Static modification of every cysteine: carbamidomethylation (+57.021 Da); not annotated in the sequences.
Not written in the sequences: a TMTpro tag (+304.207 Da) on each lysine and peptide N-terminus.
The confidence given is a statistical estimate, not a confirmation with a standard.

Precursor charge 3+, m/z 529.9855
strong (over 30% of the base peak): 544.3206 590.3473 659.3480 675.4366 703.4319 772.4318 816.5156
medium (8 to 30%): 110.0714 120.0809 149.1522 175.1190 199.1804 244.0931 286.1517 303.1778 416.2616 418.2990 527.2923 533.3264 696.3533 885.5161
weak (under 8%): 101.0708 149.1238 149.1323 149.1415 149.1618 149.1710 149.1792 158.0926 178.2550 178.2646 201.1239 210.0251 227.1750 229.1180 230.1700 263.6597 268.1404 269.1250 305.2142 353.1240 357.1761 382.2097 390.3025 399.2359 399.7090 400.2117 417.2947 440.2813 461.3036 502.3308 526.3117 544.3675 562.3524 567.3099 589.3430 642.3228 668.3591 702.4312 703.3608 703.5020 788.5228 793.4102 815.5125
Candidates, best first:
* IDGLLIDQIQR [0.99]
Modifications: only the fixed ones
Monoisotopic mass: 1586.9316 Da
Bond coverage: 10 of 10
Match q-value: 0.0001
Organism: Mus musculus
Order taken from the database: none
Fragment ions: 175.1190 [y1], 303.1778 [y2], 416.2616 [y3], 544.3206 [y4], 659.3480 [y5], 772.4318 [y6], 885.5161 [y7], 418.2990 [b1], 533.3264 [b2], 590.3473 [b3], 703.4319 [b4], 816.5156 [b5], 158.0926 [y1-NH3], 286.1517 [y2-NH3], 399.2359 [y3-NH3], 526.3117 [y4-H2O], 527.2923 [y4-NH3], 642.3228 [y5-NH3], 390.3025 [a1], 562.3524 [a3], 675.4366 [a4], 788.5228 [a5], 199.1804 [int LL-CO], 201.1239 [int ID-CO], 227.1750 [int LL], 229.1180 [int ID], 244.0931 [int DQ], 357.1761 [int IDQ], 101.0708 [Q immonium], 305.2142 [tag ion]

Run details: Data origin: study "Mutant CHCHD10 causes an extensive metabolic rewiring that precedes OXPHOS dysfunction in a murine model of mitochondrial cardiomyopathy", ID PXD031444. Sample from Mus musculus. Conditions of this sample: material: heart. Protein cleavage by trypsin. Instrument: Orbitrap Fusion Lumos (fragmentation by HCD).